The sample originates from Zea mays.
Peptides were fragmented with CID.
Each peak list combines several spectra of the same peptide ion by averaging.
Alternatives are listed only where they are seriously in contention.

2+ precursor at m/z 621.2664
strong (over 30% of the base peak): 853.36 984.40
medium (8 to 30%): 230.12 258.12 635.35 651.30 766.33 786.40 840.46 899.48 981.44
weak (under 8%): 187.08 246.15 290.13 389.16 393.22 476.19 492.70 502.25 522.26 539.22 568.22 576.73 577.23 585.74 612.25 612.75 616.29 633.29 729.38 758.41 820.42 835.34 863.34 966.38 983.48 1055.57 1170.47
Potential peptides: {"AWMSDEEFAR": 0.99}
Modified residues: none
Formula: C54H76N14O18S
Monoisotopic mass: 1240.5183 Da
Bond coverage: 8 of 9
Order not shown by the fragments: A9-R10
Ion assignments:
246.15  y2
393.22  y3
522.26  y4
651.30  y5
766.33  y6
853.36  y7
984.40  y8
492.70  y8(2+)
1170.47  y9
585.74  y9(2+)
258.12  b2
389.16  b3
476.19  b4
633.29  y5-H2O
835.34  y7-H2O
966.38  y8-H2O
576.73  y9-H2O(2+)
577.23  y9-NH3(2+)
230.12  a2
612.25  precursor-H2O(2+)
612.75  precursor-H2O(2+)+i